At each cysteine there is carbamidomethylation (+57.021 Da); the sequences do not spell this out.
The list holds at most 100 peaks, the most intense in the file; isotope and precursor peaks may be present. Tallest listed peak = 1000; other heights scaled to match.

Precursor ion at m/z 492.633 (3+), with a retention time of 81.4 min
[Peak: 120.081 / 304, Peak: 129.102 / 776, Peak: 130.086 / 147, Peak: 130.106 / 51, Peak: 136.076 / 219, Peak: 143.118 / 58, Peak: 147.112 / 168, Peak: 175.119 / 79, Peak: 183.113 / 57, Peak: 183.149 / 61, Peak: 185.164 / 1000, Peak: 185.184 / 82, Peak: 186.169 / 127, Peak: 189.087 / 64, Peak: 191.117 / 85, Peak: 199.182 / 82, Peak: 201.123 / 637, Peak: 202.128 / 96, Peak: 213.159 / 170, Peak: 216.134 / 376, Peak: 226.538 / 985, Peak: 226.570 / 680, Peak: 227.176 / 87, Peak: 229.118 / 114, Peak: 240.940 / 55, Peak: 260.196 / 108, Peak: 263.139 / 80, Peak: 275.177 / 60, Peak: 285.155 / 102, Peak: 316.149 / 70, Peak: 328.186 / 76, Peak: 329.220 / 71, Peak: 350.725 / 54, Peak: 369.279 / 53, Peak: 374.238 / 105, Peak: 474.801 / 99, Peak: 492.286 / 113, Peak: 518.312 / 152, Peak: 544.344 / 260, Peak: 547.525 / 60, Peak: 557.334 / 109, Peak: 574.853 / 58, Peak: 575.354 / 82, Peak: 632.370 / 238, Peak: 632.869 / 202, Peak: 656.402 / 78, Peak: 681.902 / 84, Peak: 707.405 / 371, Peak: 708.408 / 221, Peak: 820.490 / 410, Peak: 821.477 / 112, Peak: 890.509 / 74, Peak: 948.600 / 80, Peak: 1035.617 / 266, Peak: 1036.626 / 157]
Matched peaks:
129.102	y1-H2O
130.086	y1-NH3
130.106	y1-H2O iso1
136.076	imm. Y
147.112	y1
183.113	internal IS-H2O
185.164	a2
186.169	a2 iso1
201.123	internal IS
202.128	internal IS iso1
213.159	b2
216.134	internal SK
229.118	internal DI
260.196	y2
285.155	internal GLN
316.149	internal DIS
328.186	b3
329.220	internal ISK
374.238	y3
474.801	y8^2
518.312	y9^2
544.344	y5
574.853	y10^2
575.354	y10^2 iso1
632.370	y11^2
632.869	y11^2 iso1
656.402	b6
681.902	y12^2
707.405	y6
708.408	y6 iso1
820.490	y7
1035.617	y9
1036.626	y9 iso1
Best match: LVDISKLYGLNLK 99%
Modified residues: none | From protein: Outer membrane protein beta-barrel domain-containing protein (CBS1_04735, A0ABX5QRK0) | Protein positions: 87-99 | Protein's organism: Fervidobacterium changbaicum | Residues whose order the peaks leave open: G9-L10

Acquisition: The sample originates from Fervidobacterium changbaicum. Conditions of this sample: strain: CBS-1; genome: CP026721. Proteolysis: trypsin. Instrument used: Orbitrap Exploris 480.